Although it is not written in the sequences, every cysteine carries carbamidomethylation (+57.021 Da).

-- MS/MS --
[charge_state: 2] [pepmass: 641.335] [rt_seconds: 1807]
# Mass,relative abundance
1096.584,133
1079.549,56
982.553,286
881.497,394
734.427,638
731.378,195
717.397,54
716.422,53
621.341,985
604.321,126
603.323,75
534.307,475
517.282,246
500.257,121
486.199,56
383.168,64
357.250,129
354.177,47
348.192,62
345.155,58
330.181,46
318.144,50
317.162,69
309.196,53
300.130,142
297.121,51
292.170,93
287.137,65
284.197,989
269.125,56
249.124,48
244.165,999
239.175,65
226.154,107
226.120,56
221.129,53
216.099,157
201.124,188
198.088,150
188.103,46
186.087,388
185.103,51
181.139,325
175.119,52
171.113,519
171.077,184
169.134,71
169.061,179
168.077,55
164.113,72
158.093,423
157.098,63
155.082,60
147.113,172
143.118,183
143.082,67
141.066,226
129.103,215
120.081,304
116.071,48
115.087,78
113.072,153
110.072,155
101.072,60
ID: NANTFISPQQR(+6) (near certain, 99%)
Mods: a heavy SILAC label on R11
Share of listed intensity explained: 56%
Bonds covered: 8 of 10
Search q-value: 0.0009
Protein match: Matrix Gla protein (MGP, P08493)
Taxon: Homo sapiens
Residues the ladder does not order: N1-A2, P8-Q9
Annotated peaks: 621.34 [y5]; 734.43 [y6]; 534.31 [y4]; 158.09 [a2]; 881.50 [y7]; 186.09 [b2]; 181.14 [y1]; 120.08 [imm(F)]; 982.55 [y8]; 517.28 [y4-NH3]; 201.12 [internal IS]; 169.06 [b2-NH3]; 216.10 [internal NT]; 198.09 [internal NT-H2O]; 300.13 [b3]; 1096.58 [y9]; 604.32 [y5-NH3]; 292.17 [y2-NH3]; 603.32 [y5-H2O]; 164.11 [y1-NH3]; 287.14 [internal ANT]; 383.17 [b4-H2O]; 348.19 [internal FIS]; 101.07 [imm(Q)]; 1079.55 [y9-NH3]; 269.13 [internal ANT-H2O]; 226.12 [internal PQ]; 168.08 [b2-H2O]; 717.40 [y6-NH3]; 309.20 [y2]; 716.42 [y6-H2O]; 221.13 [internal TF-CO]; 249.12 [internal TF]; 354.18 [internal PQQ]; 330.18 [internal FIS-H2O]; 188.10 [internal NT-CO]

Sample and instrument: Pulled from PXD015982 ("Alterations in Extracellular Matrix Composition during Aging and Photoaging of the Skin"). Species sampled: Homo sapiens. The proteins had been digested by trypsin. MS instrument: LTQ Orbitrap Velos.